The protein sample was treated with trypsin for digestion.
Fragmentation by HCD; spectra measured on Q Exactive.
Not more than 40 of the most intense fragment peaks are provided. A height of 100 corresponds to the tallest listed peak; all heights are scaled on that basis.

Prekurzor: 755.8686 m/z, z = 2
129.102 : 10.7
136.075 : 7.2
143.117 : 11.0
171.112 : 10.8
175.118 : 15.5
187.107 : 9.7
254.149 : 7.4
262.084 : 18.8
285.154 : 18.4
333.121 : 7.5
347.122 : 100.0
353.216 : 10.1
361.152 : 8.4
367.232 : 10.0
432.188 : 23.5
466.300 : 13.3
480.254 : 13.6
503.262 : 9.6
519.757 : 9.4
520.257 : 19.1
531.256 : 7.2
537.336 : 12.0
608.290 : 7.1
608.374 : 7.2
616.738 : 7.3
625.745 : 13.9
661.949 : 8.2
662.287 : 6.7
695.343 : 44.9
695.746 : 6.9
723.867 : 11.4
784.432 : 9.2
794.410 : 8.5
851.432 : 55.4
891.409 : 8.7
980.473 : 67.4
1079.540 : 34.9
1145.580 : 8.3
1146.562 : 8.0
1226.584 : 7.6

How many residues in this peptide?
A total of 14 residues.

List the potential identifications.
1) VANM(ox)VEGVSQGFTR 99%

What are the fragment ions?
980.473: y9
851.432: y8
695.343: y6
1079.540: y10
432.188: b4
262.084: int. NM(ox)
285.154: b3
175.118: y1
480.254: y4
723.867: parent-CH4SO++
143.117: a2
171.112: b2
187.107: int. VS
503.262: a5
794.410: y7
361.152: int. NM(ox)V
1226.584: y11
333.121: int. ANM(ox)
531.256: b5